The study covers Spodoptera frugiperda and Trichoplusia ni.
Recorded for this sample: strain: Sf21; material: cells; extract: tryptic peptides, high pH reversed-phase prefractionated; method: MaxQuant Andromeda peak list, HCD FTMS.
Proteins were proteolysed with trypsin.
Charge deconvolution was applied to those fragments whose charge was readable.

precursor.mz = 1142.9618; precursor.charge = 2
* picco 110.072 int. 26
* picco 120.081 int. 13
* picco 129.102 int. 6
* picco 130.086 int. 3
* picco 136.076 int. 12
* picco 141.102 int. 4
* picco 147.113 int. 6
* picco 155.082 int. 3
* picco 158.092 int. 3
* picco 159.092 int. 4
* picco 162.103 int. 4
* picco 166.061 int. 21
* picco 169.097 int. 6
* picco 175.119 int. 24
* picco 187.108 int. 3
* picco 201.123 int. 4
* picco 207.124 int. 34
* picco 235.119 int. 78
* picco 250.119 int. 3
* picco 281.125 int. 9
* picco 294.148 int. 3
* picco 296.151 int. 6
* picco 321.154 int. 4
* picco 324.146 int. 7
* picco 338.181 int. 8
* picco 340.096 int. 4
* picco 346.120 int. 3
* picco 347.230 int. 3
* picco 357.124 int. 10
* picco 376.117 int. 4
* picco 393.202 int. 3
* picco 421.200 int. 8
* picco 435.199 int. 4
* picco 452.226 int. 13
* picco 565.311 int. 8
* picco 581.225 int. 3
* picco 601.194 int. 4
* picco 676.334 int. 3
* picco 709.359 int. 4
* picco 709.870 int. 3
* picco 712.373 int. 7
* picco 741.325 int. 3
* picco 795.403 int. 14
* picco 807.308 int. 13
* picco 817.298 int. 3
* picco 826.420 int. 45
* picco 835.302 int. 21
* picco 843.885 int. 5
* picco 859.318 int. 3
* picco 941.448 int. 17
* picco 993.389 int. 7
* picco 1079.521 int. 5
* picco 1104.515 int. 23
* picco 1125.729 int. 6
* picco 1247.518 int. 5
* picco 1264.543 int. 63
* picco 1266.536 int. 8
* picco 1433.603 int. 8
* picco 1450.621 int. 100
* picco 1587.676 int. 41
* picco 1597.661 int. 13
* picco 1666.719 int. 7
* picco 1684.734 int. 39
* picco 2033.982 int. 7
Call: [-17.0265]-QNMEDPHWC[+57.0215]YDNFINYR 99%
Modified residues: cyclisation to pyroglutamate on the N-terminus and carbamidomethylation on C9
Theoretical neutral mass: 2283.9102 Da
Explained intensity: 80%
Order not shown by the fragments: Q1-M3, E4-D5
Identified fragments:
* 110.072 = imm H
* 120.081 = imm F
* 136.076 = imm Y
* 158.092 = y1-NH3
* 159.092 = imm W
* 175.119 = y1
* 207.124 = PH-CO internal
* 235.119 = PH internal
* 296.151 = HW-CO internal
* 321.154 = y2-NH3
* 324.146 = HW internal
* 338.181 = y2
* 340.096 = b3-NH3
* 357.124 = b3
* 376.117 = MED internal
* 421.200 = PHW internal
* 435.199 = y3-NH3
* 452.226 = y3
* 565.311 = y4
* 601.194 = b5
* 712.373 = y5
* 807.308 = a7
* 817.298 = b7-H2O
* 826.420 = y6
* 835.302 = b7
* 859.318 = PHWC[+57.0215]YD internal
* 941.448 = y7
* 1104.515 = y8
* 1247.518 = y9-NH3
* 1264.543 = y9
* 1433.603 = y10-NH3
* 1450.621 = y10
* 1587.676 = y11
* 1666.719 = y12-H2O
* 1684.734 = y12